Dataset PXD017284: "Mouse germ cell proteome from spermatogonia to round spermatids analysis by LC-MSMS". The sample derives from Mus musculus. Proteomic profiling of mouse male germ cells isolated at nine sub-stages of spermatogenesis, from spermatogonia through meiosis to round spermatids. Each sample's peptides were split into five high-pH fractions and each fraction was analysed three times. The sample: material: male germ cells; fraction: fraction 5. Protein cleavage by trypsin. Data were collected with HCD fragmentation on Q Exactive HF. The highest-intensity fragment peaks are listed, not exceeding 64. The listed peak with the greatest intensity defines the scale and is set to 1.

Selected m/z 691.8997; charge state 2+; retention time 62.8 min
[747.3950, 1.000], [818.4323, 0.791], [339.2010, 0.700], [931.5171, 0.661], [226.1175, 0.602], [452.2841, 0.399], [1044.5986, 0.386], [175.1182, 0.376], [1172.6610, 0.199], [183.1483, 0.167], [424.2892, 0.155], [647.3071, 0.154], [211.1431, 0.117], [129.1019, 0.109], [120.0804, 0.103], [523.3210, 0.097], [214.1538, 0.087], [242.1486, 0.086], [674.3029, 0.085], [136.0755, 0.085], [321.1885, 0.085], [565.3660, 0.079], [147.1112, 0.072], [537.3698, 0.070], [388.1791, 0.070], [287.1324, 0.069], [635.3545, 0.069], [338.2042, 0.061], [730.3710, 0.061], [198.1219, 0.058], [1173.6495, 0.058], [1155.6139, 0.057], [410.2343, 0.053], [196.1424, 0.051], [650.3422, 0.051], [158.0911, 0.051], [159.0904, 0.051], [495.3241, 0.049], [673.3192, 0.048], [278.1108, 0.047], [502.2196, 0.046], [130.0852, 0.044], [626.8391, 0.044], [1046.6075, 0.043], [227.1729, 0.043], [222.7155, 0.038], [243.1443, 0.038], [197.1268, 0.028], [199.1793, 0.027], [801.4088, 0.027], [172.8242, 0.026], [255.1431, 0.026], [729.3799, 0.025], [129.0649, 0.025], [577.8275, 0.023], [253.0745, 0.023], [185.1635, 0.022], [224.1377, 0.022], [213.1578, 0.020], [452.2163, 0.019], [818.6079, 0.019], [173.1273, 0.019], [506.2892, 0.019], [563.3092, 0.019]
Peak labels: 175.1182 y(1); 563.3092 y(5); 650.3422 y(6); 747.3950 y(7); 818.4323 y(8); 931.5171 y(9); 1044.5986 y(10); 1172.6610 y(11); 635.3545 y(12)++; 211.1431 b(2); 339.2010 b(3); 452.2841 b(4); 565.3660 b(5); 158.0911 y(1)-NH3; 729.3799 y(7)-H2O; 730.3710 y(7)-NH3; 801.4088 y(8)-NH3; 577.8275 y(11)-H2O++; 626.8391 y(12)-NH3++; 321.1885 b(3)-H2O; 183.1483 a(2); 424.2892 a(4); 537.3698 a(5); 198.1219 internal PQ-CO; 199.1793 internal LL-CO; 214.1538 internal QL-CO; 226.1175 internal PQ; 227.1729 internal LL; 242.1486 internal QL; 523.3210 internal PQLLA
Call: LPQLLAPSSTSLR
Confidence in the match: 99%
Modified residues: none
Chemical formula: C61H107N17O19
Calculated monoisotopic mass: 1381.7929 Da
Mass error: -5.8 ppm
Explained intensity: 79%
Backbone bonds with an ion: 9 of 12
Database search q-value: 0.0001
From protein: Dedicator of cytokinesis protein 6 (Dock6, Q8VDR9)
Residues: 2055-2067
Taxon: Mus musculus
Order taken from the database: S9-L12